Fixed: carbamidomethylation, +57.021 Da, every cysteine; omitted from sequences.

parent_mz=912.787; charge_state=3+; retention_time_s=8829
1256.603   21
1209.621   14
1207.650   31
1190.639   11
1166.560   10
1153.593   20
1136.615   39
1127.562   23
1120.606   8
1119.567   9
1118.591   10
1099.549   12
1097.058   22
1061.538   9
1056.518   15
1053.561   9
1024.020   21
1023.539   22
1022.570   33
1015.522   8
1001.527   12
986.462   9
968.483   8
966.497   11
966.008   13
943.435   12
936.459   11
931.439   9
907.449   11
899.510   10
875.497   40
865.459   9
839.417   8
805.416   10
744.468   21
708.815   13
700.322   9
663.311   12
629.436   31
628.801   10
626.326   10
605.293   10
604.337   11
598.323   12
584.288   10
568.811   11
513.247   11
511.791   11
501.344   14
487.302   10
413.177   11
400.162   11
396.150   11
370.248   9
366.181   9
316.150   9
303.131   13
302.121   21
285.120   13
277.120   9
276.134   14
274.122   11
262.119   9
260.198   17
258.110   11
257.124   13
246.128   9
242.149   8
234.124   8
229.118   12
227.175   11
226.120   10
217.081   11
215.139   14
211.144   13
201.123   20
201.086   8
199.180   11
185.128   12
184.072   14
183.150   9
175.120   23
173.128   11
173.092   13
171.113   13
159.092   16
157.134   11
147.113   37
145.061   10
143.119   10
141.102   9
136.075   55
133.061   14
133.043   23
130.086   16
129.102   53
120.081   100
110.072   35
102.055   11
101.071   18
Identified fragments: [(101.071, "immonium Q"), (102.055, "immonium E"), (110.072, "immonium H"), (120.081, "immonium F"), (129.102, "y1-18"), (130.086, "y1-17"), (133.043, "immonium C(cam)"), (145.061, "b2"), (147.113, "y1"), (157.134, "internal IA-28"), (173.092, "internal AE-28"), (184.072, "b3-18"), (185.128, "internal IA"), (201.086, "internal AE"), (234.124, "internal NF-28"), (242.149, "internal QL"), (246.128, "internal CL-28"), (260.198, "y2"), (262.119, "internal NF"), (274.122, "internal CL"), (285.120, "b4-18"), (303.131, "b4"), (366.181, "internal DHI"), (370.248, "y3-18"), (400.162, "internal FDH"), (413.177, "b5-18"), (501.344, "y4"), (511.791, "y8^2"), (513.247, "internal LFDH"), (568.811, "y9^2"), (604.337, "y10^2"), (628.801, "b12^2"), (629.436, "y5"), (708.815, "b13^2"), (744.468, "y6"), (805.416, "y13^2"), (875.497, "y7"), (931.439, "b17^2"), (943.435, "b9"), (966.008, "y16^2"), (1022.570, "y8"), (1056.518, "b10"), (1097.058, "y18^2"), (1118.591, "y9-18"), (1119.567, "y9-17"), (1127.562, "b11"), (1136.615, "y9"), (1153.593, "y19^2"), (1166.560, "b21-17^2"), (1190.639, "y10-17"), (1207.650, "y10"), (1256.603, "b12")]
Peptide call: GSGTQLFDHIAECLANFMDKLQIK
Confidence: secure
Monoisotopic mass: 2735.3411 Da
Explained intensity: 61%
Bond coverage: 19 of 23
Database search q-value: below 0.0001
Taxon: Mus musculus
Stretches of unproven order: G1-S2, G3-T4, F7-D8, L21-Q22

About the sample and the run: Derived from Mus musculus. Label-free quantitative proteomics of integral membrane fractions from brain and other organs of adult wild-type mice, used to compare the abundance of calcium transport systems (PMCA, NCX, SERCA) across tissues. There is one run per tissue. Sample details: genotype: wild type; material: lung; extract: integral membrane fraction (carbonate-extracted); time: adult. Digestion was done with trypsin.